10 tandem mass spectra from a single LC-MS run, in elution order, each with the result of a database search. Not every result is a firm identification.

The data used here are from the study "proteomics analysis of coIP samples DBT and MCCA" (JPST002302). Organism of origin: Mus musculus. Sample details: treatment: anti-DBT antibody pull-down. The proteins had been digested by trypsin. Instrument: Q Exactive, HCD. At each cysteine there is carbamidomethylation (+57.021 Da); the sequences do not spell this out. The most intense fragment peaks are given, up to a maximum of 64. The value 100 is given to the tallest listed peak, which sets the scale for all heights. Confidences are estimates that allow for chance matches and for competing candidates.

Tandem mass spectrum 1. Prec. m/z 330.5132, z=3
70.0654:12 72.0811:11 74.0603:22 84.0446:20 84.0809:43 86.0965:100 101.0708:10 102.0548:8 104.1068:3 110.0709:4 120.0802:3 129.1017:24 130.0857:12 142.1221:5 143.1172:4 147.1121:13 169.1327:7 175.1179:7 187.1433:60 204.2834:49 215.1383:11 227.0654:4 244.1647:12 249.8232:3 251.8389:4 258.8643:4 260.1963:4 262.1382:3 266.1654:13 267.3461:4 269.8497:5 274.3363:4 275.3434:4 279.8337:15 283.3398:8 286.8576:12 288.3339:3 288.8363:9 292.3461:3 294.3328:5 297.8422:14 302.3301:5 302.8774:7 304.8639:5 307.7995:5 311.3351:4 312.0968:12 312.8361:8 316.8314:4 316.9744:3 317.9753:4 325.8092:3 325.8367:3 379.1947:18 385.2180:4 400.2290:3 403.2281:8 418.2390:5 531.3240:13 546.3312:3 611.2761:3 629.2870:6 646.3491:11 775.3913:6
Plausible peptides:
#1 TIEDLRDK: 0.99
Bonds covered: 6 of 7
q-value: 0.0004
Protein's organism: Mus musculus
Measured neutral mass: 988.518 Da
Residues whose order the peaks leave open: T1-I2
What each peak is: 74.0603 (y1 2+), 84.0446 (Imm-E-H2O), 84.0809 (Imm-K-NH3), 86.0965 (Imm-L/I), 102.0548 (Imm-E), 129.1017 (y1-H2O), 130.0857 (y1-NH3), 147.1121 (y1), 187.1433 (a2), 215.1383 (b2), 262.1382 (y2), 266.1654 (y4 2+), 379.1947 (y6-H2O 2+), 385.2180 (int DLR), 400.2290 (y3-H2O), 418.2390 (y3), 531.3240 (y4), 646.3491 (y5), 775.3913 (y6)

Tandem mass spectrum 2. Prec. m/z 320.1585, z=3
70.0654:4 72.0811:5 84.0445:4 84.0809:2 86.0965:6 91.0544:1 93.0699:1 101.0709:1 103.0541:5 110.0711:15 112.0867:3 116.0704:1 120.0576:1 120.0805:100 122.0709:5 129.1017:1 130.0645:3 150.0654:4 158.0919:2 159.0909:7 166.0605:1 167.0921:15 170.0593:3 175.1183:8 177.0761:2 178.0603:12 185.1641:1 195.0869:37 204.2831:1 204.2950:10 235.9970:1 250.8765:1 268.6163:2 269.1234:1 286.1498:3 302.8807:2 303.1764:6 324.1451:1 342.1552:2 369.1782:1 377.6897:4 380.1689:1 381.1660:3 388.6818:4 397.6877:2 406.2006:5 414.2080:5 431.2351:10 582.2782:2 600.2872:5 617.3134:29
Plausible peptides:
#1 FGHWQQR: 0.99
Bonds covered: 6 of 6
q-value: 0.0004
Protein's organism: Mus musculus
Measured neutral mass: 957.454 Da
Residues whose order the peaks leave open: none
What each peak is: 84.0445 (Imm-Q-NH3), 101.0709 (Imm-Q), 110.0711 (Imm-H), 112.0867 (Imm-R-NH3), 120.0805 (Imm-F), 158.0919 (y1-NH3), 159.0909 (Imm-W), 167.0921 (int GH-CO), 175.1183 (y1), 195.0869 (int GH), 286.1498 (y2-NH3), 303.1764 (y2), 324.1451 (b3-H2O), 342.1552 (b3), 369.1782 (y5-NH3 2+), 377.6897 (y5 2+), 381.1660 (int GHW), 397.6877 (y6-NH3 2+), 406.2006 (y6 2+), 414.2080 (y3-NH3), 431.2351 (y3), 600.2872 (y4-NH3), 617.3134 (y4)

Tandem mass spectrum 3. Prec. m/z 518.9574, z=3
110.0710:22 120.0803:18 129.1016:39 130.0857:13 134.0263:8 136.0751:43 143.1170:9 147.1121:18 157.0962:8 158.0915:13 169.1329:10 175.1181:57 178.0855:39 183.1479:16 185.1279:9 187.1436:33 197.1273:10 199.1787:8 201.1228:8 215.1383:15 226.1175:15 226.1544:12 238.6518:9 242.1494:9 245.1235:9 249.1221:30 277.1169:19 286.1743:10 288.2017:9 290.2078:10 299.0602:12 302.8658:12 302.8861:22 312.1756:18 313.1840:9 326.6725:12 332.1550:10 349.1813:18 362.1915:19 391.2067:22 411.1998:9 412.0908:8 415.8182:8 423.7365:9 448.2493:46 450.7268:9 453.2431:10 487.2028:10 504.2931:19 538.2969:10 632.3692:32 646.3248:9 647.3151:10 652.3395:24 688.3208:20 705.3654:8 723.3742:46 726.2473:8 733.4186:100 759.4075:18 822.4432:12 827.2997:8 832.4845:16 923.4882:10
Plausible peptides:
#1 SPKPQNAVTIAVSSR: 0.99
Bonds covered: 9 of 14
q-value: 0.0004
Protein's organism: Mus musculus
Measured neutral mass: 1553.850 Da
Residues whose order the peaks leave open: S1-K3, P4-Q5, I10-A11
What each peak is: 157.0962 (b3 2+), 158.0915 (y1-NH3), 175.1181 (y1), 185.1279 (int IA), 187.1436 (int TI-CO), 197.1273 (int TI-H2O), 201.1228 (int VT), 215.1383 (int TI), 226.1175 (int PQ), 226.1544 (int PK), 245.1235 (y2-NH3), 286.1743 (int TIA), 313.1840 (b3), 326.6725 (b6 2+), 332.1550 (y3-NH3), 349.1813 (y3), 362.1915 (b7 2+), 411.1998 (int PQNA), 448.2493 (y4), 453.2431 (b9-H2O 2+), 538.2969 (b5), 632.3692 (y6), 652.3395 (b6), 705.3654 (b7-H2O), 723.3742 (b7), 733.4186 (y7), 822.4432 (b8), 832.4845 (y8), 923.4882 (b9)

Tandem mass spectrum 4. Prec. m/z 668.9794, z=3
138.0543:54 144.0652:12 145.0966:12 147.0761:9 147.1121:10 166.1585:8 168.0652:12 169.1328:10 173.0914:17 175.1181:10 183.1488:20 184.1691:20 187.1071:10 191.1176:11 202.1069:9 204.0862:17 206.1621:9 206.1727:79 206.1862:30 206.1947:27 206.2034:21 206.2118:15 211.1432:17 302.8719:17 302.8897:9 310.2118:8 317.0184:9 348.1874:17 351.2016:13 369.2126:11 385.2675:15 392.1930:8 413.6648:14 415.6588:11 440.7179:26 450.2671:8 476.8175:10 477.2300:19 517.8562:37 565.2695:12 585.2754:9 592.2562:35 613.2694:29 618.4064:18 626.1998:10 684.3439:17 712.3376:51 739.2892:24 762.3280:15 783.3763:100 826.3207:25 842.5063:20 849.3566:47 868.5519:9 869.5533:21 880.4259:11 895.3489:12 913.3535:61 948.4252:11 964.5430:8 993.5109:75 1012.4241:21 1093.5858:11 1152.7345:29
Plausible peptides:
#1 FAQEHVAPLVSSM[+15.9949]DENSK: 0.99
Bonds covered: 12 of 17
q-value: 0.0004
Protein's organism: Mus musculus
Measured neutral mass: 2003.916 Da
Residues whose order the peaks leave open: F1-H5, N16-S17
What each peak is: 147.1121 (y1), 183.1488 (int PL-CO), 187.1071 (int VS), 191.1176 (a2), 211.1432 (int PL), 310.2118 (int PLV), 348.1874 (y3), 392.1930 (b7 2+), 413.6648 (y7 2+), 440.7179 (b8 2+), 477.2300 (y4), 585.2754 (a5), 592.2562 (y5), 613.2694 (b5), 684.3439 (a6), 712.3376 (b6), 739.2892 (y6), 762.3280 (y7-CH4SO), 783.3763 (b7), 826.3207 (y7), 849.3566 (y8-CH4SO), 880.4259 (b8), 895.3489 (y8-H2O), 913.3535 (y8), 948.4252 (y9-CH4SO), 993.5109 (b9), 1012.4241 (y9)

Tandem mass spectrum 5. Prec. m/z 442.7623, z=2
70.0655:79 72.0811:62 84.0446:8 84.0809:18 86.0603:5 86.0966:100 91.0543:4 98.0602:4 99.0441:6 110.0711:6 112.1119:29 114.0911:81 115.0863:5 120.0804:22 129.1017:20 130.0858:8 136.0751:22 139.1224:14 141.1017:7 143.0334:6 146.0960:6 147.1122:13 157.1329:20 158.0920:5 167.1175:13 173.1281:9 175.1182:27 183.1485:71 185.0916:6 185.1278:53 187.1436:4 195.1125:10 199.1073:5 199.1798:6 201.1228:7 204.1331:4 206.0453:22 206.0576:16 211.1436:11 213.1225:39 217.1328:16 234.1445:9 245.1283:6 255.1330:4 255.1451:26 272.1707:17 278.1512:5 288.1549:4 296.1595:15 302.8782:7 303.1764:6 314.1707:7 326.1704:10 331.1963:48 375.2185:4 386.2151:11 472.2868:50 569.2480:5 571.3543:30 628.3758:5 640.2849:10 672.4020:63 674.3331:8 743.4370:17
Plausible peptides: no peptide assigned
Measured neutral mass: 883.510 Da

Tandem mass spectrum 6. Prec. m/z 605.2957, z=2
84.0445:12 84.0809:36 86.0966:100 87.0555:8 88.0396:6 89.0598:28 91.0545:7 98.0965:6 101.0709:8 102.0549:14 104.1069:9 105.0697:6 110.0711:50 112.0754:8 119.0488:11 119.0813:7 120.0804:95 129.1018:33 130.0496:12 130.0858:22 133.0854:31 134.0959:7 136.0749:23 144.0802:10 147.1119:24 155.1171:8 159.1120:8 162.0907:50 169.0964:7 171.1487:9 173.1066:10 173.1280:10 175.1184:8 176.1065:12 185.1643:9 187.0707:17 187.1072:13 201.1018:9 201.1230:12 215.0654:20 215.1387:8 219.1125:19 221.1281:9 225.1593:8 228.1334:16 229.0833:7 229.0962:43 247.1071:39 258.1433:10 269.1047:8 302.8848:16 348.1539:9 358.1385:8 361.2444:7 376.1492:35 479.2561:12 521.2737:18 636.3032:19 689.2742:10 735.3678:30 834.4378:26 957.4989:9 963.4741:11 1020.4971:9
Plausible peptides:
#1 M[+15.9949]VEVCVESIK: 0.90
Bonds covered: 4 of 9
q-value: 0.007
Protein's organism: Mus musculus
Measured neutral mass: 1208.577 Da
Residues whose order the peaks leave open: M1-V2, C5-I9
What each peak is: 84.0445 (Imm-E-H2O), 84.0809 (Imm-K-NH3), 86.0966 (Imm-L/I), 102.0549 (Imm-E), 129.1018 (y1-H2O), 130.0858 (y1-NH3), 147.1119 (y1), 219.1125 (a2), 229.0962 (b2-H2O), 247.1071 (b2), 348.1539 (a3), 358.1385 (b3-H2O), 376.1492 (b3), 735.3678 (y6), 834.4378 (y7), 963.4741 (y8)

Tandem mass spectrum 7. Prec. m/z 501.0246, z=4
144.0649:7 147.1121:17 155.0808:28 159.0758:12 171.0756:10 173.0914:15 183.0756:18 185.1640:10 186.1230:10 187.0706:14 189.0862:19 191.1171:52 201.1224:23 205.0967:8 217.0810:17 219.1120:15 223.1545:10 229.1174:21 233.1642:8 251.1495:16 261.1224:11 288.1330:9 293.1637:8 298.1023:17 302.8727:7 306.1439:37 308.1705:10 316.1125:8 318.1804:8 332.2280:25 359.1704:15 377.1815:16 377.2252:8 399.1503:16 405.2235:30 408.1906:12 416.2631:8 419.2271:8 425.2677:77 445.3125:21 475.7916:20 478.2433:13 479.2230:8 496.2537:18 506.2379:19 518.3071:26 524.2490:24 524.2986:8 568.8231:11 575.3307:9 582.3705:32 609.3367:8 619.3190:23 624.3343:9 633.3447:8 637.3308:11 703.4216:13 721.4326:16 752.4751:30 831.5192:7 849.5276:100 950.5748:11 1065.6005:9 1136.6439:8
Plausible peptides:
#1 AFTGFIVEADTPGIHIGKK: 0.99
Bonds covered: 14 of 18
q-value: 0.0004
Protein's organism: Mus musculus
Measured neutral mass: 2000.069 Da
Residues whose order the peaks leave open: A1-F2, T3-G4, G13-I14, G17-K18
What each peak is: 147.1121 (y1), 155.0808 (int PG), 159.0758 (int TG), 186.1230 (int GK), 187.0706 (int AD), 189.0862 (int DT-CO), 191.1171 (a2), 201.1224 (int VE-CO), 205.0967 (int GF), 217.0810 (int DT), 219.1120 (b2), 223.1545 (int IH-CO), 229.1174 (int VE), 251.1495 (int IH), 288.1330 (int FTG-H2O), 298.1023 (int EAD-H2O), 306.1439 (int FTG), 308.1705 (int GIH), 316.1125 (int EAD), 318.1804 (int GFI), 332.2280 (y3), 359.1704 (b4-H2O), 377.1815 (b4), 405.2235 (int PGIH), 419.2271 (int TGFI), 425.2677 (y8 2+), 445.3125 (y4), 475.7916 (y9 2+), 496.2537 (a5), 506.2379 (b5-H2O), 518.3071 (int PGIHI), 524.2490 (b5), 524.2986 (y10-H2O 2+), 568.8231 (y11 2+), 575.3307 (int PGIHIG), 582.3705 (y5), 609.3367 (a6), 619.3190 (b6-H2O), 624.3343 (y12-H2O 2+), 633.3447 (y12 2+), 637.3308 (b6), 752.4751 (y7), 849.5276 (y8), 950.5748 (y9), 1065.6005 (y10), 1136.6439 (y11)

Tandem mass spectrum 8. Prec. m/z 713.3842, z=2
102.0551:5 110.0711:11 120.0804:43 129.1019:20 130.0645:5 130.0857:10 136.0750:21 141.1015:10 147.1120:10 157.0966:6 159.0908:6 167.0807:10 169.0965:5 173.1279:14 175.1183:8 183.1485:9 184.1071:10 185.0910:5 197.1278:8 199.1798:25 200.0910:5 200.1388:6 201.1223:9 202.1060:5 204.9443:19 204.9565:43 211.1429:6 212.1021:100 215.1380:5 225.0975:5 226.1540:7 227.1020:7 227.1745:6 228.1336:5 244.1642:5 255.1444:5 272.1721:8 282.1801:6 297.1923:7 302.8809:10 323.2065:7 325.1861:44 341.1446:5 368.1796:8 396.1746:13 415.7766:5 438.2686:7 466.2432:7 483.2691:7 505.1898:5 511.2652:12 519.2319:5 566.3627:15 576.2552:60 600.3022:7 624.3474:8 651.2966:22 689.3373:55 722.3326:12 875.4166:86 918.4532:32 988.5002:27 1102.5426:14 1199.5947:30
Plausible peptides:
#1 ILPNIWLGSCPR: 0.99
Bonds covered: 9 of 11
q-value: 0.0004
Protein's organism: Mus musculus
Measured neutral mass: 1424.754 Da
Residues whose order the peaks leave open: S9-C10
What each peak is: 159.0908 (Imm-W), 175.1183 (y1), 199.1798 (a2), 227.1745 (b2), 255.1444 (y2-NH3), 272.1721 (y2), 325.1861 (int LPN), 438.2686 (b4), 511.2652 (int PNIW), 519.2319 (y4), 576.2552 (y5), 600.3022 (y10 2+), 624.3474 (int PNIWL), 689.3373 (y6), 875.4166 (y7), 988.5002 (y8), 1102.5426 (y9), 1199.5947 (y10)

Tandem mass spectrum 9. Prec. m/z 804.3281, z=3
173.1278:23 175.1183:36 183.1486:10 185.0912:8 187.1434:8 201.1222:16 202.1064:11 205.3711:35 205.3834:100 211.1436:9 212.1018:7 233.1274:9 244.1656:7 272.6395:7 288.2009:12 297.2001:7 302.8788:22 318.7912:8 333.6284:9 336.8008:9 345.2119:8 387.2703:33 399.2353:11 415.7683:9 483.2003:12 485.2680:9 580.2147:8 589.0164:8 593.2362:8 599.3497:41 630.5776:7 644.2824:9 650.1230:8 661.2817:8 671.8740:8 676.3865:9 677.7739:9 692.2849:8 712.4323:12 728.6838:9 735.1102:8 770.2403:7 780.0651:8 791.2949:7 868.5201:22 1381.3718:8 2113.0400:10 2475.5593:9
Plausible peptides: unknown
Measured neutral mass: 2409.962 Da

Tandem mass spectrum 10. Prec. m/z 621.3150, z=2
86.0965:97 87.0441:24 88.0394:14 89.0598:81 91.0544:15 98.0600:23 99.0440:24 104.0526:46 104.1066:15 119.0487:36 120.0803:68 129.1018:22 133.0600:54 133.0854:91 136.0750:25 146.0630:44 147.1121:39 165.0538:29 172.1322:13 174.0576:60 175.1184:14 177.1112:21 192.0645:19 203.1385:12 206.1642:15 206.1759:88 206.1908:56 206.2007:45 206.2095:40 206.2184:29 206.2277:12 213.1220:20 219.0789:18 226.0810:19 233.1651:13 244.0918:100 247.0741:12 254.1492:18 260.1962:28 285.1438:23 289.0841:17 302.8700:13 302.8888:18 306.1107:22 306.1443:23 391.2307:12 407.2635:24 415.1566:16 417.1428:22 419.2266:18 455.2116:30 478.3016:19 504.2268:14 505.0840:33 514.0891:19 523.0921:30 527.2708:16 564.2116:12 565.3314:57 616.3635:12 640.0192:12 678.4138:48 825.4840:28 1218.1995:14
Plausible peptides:
#1 [+42.0106]-MDQFISAFLK: 0.99
Bonds covered: 9 of 9
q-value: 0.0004
Protein's organism: Mus musculus
Measured neutral mass: 1240.615 Da
Residues whose order the peaks leave open: none
What each peak is: 86.0965 (Imm-L/I), 88.0394 (Imm-D), 104.0526 (Imm-M), 120.0803 (Imm-F), 129.1018 (y1-H2O), 146.0630 (a1), 147.1121 (y1), 174.0576 (b1), 260.1962 (y2), 289.0841 (b2), 306.1443 (int SAF), 407.2635 (y3), 417.1428 (b3), 419.2266 (int FISA), 478.3016 (y4), 564.2116 (b4), 565.3314 (y5), 678.4138 (y6), 825.4840 (y7)